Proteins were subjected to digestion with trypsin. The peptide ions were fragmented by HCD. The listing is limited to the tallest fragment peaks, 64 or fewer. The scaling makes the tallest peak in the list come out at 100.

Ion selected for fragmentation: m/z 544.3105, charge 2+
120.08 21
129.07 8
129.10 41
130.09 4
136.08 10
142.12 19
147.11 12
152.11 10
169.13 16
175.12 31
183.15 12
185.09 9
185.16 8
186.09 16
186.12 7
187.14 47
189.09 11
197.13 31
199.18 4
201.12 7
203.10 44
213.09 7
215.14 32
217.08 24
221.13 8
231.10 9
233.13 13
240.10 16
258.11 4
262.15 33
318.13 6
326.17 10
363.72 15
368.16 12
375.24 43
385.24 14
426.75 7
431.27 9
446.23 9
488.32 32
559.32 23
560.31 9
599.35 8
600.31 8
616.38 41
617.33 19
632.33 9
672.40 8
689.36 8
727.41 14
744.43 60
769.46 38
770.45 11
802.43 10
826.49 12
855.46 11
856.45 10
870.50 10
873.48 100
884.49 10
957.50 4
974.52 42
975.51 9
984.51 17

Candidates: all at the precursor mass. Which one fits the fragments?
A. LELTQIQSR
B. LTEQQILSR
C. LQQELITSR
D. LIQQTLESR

Candidate B: LTEQQILSR. b and y ions matched: 3 for A, 9 for B, 3 for C and 3 for D.

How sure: almost certain, 99%
Assignments: y1 175.12 | y2 262.15 | y3 375.24 | y4 488.32 | y5 616.38 | y6 744.43 | y7 873.48 | y8 974.52 | b2 215.14 | y5-NH3 599.35 | y6-NH3 727.41 | y6-H2O^2+ 363.72 | y7-H2O 855.46 | y7-NH3 856.45 | y8-NH3 957.50 | b2-H2O 197.13 | b3-H2O 326.17 | a2 187.14 | internal LS 201.12 | internal TE-CO 203.10 | internal TE-H2O 213.09 | internal TE 231.10 | internal EQ-H2O 240.10 | internal EQ 258.11